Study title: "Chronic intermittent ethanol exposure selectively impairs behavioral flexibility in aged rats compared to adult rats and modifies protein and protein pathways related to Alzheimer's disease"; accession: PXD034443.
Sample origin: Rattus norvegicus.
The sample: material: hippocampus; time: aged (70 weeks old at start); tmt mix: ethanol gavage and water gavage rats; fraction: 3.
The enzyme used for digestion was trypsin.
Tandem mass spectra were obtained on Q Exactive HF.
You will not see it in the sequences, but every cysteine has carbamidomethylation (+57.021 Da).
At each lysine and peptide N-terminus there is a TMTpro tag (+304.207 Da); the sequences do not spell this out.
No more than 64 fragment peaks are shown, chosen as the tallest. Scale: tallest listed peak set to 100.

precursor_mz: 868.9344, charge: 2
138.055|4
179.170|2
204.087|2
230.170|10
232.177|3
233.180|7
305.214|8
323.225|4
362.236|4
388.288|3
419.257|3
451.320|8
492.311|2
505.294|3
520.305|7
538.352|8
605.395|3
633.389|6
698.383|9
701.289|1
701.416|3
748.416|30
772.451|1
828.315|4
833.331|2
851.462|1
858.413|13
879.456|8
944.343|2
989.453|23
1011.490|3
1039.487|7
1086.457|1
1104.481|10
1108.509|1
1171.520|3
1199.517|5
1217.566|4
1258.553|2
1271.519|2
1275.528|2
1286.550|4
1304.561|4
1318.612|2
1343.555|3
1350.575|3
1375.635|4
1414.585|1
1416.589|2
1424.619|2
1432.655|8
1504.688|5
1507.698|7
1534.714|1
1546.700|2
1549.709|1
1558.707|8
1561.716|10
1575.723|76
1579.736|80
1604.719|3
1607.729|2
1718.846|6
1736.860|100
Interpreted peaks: 305.214 (whole tag), 362.236 (b1), 419.257 (b2), 451.320 (y1), 492.311 (a3), 520.305 (b3), 538.352 (y2), 605.395 (a4), 633.389 (b4), 698.383 (y3), 748.416 (b5), 851.462 (a6), 858.413 (y4), 879.456 (b6), 989.453 (y5), 1011.490 (a7), 1039.487 (b7), 1104.481 (y6), 1171.520 (a8), 1199.517 (b8), 1217.566 (y7), 1258.553 (a9), 1286.550 (b9), 1318.612 (y8), 1375.635 (y9), 1736.860 (prec)
Ranked matches:
#1 GGTLDMCCSK | 99%
Modified residues: only the fixed ones; Elemental formula: C58[13C]14H123N15[15N]4O23S3; Calculated mass: 1735.8552 Da; Mass error: -0.6 ppm; Explained intensity: 50%; Measured neutral mass: 1735.854 Da